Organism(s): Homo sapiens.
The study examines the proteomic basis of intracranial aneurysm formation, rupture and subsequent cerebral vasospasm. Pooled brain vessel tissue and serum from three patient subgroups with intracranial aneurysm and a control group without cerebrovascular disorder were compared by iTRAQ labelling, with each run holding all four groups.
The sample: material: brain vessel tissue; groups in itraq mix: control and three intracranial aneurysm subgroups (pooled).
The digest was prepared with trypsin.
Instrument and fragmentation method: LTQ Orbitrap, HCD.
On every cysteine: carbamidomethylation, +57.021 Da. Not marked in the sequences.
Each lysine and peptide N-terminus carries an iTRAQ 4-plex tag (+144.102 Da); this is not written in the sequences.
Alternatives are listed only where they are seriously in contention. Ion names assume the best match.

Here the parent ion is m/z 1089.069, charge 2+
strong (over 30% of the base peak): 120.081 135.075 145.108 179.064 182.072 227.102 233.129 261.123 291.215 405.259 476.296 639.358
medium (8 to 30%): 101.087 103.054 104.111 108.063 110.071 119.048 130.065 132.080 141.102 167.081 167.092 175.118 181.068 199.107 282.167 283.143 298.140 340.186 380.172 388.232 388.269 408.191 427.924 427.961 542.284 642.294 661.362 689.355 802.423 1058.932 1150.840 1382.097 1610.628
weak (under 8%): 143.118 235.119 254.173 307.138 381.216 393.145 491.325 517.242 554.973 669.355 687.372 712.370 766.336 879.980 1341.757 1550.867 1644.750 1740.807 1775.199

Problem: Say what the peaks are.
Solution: 291.215 [y1 +K], 405.259 [y2 +N], 476.296 [y3 +A], 639.358 [y4 +Y], 802.423 [y5 +Y], 282.167 [b1 +H], 542.284 [b3 +PY], 689.355 [b4 +F], 388.232 [y2-NH3], 254.173 [a1], 661.362 [a4], 298.140 [internal APE], 340.186 [internal PEL], 408.191 [internal PYF], 642.294 [internal PYFYA], 110.071 [Imm-H], 120.081 [Imm-F], 145.108 [tag ion]

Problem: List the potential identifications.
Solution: HPYFYAPELLYYANK
Confidence: secure, 99%